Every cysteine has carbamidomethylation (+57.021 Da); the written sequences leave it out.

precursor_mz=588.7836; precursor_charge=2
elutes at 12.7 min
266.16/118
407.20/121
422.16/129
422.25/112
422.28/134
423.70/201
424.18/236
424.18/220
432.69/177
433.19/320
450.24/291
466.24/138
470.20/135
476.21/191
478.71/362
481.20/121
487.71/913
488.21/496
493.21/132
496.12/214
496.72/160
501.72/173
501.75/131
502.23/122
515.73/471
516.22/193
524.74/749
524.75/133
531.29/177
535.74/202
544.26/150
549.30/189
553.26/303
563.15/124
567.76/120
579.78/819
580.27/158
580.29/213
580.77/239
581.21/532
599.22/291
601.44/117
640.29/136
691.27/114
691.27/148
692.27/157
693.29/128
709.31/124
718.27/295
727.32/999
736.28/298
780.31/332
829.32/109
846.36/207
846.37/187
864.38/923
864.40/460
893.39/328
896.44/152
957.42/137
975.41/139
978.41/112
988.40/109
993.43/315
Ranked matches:
- ALQHSY(+79.97)LHK | 99%
Mods: phosphorylation on Y6 | Theoretical neutral mass: 1175.5489 Da | Share of listed intensity explained: 50% | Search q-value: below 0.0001 | Species: Homo sapiens | Measured neutral mass: 1175.553 Da | Order not fixed by the main ion series: none
Peak labels: 727.32 (y5+), 864.38 (y6+), 487.71 (y7-H2O++), 579.78 (precursor-H2O++), 581.21 (internal HSY(+79.97)L), 488.21 (y7-NH3++), 515.73 (b8++), 780.31 (b6+), 893.39 (b7+), 553.26 (y8++), 450.24 (b4+), 424.18 (y6-NH3++), 846.36 (y6-H2O+), 432.69 (y6++), 496.72 (y7++), 580.27 (precursor-NH3++), 544.26 (y8-H2O++), 975.41 (y7-NH3+), 466.24 (internal LQHS), 640.29 (y4+), 709.31 (y5-H2O+), 422.25 (a4+)

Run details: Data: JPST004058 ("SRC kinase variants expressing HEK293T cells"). The sample material stems from Homo sapiens. Sample conditions: strain: HEK293T; material: cell lysate; extract: TiO2 phosphopeptide enrichment. Digestion enzyme: trypsin.